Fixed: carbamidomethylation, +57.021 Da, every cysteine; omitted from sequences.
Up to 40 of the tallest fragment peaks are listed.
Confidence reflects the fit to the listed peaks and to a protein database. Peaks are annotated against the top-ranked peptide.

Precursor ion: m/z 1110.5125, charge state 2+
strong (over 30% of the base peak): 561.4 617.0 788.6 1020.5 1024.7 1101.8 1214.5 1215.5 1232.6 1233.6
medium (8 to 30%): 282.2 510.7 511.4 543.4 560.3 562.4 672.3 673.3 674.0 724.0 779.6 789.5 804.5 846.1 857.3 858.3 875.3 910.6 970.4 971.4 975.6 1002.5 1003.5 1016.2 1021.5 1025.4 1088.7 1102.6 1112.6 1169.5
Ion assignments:
y2 +PR[Label:13C(6)15N(4)]: 282.2
y4 +IR[Label:13C(6)15N(4)]: 561.4
y6 +QD: 804.5
y8 +SE: 1020.5
y10 +PD: 1232.6
y10++: 617.0
y12++ +TI: 724.0
y13++ +E: 788.6
y14++ +D: 846.1
y15++ +E: 910.6
y17++ +VE: 1024.7
b8: 875.3
y4-H2O: 543.4
y8-H2O: 1002.5
b8-H2O: 857.3
b9-H2O: 970.4
p-H2O++: 1101.8
y4 isotope: 562.4
b9-H2O isotope: 971.4
y8-H2O isotope: 1003.5
y8 isotope: 1021.5
y10 isotope: 1233.6
Top candidate: GDVEEDETIPDSEQDIR[Label:13C(6)15N(4)]PR[Label:13C(6)15N(4)] (confidence 0.99)
Calculated mass: 2219.0093 Da
Precursor error: +0.5 ppm
Bond coverage: 11 of 18
Protein: Transportin-1 (TNPO1, Q92973)
Residues: 328-346
Taxon: Homo sapiens
Precursor neutral mass: 2219.010 Da
Order not fixed by the main ion series: G1-D2, V3-E4, P10-D11, S12-E13, Q14-D15, I16-R17, P18-R19

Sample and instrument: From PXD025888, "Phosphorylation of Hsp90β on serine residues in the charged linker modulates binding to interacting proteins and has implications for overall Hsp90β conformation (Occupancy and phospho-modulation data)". The sample analysed here came from Homo sapiens. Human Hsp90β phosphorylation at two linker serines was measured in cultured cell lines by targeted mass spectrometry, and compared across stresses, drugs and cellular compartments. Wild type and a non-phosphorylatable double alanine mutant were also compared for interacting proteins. The instrument in this experiment was Orbitrap Fusion. Fragment masses are of low resolution, good to about 0.5 m/z.